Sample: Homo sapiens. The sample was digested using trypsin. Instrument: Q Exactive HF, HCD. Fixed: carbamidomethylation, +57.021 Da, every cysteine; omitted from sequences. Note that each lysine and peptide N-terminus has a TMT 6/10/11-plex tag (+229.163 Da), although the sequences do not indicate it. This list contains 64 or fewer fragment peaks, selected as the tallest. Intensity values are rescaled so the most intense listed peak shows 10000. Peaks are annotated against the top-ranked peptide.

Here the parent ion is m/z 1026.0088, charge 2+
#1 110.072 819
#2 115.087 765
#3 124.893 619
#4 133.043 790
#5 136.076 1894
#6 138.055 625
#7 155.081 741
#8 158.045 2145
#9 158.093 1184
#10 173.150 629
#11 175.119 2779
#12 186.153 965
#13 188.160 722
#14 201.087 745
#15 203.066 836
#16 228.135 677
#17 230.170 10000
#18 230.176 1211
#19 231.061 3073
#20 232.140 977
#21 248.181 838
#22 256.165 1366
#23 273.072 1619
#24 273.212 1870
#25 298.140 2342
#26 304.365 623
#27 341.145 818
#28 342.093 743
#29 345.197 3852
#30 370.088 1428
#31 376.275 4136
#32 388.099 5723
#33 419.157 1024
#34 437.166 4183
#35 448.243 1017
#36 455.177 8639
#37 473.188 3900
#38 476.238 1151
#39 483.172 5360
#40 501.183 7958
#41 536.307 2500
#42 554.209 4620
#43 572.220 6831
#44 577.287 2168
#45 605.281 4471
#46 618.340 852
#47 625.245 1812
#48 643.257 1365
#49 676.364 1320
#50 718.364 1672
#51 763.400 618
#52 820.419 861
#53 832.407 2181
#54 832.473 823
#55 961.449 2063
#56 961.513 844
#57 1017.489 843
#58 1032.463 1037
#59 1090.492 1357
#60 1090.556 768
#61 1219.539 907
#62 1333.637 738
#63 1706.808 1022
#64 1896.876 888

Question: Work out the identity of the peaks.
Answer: 175.119 y1, 618.340 y5, 832.473 y7, 961.513 y8, 1090.556 y9, 1333.637 y11, 1706.808 y14, 345.197 b1, 476.238 b2, 605.281 b3, 718.364 b4, 832.407 b5, 961.449 b6, 1090.492 b7, 1219.539 b8, 158.093 y1-NH3, 448.243 a2, 577.287 a3, 1017.489 p-NH3^2, 133.043 imm(C(cam)), 230.170 cleaved tag

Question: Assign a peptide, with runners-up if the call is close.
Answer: {"DMEINEEELTGCILR": "99%"}

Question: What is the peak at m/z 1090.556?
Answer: The peak at m/z 1090.556 comes from y9, that is, the last 9 residues (EELTGCILR), charge 1+.

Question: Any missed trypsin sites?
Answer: No site was missed.

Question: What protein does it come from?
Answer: ATPase family gene 2 protein homolog A (AFG2A, Q8NB90), residues 152 to 166.

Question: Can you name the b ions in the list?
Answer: b1, b2, b3, b4, b5, b6, b7 and b8.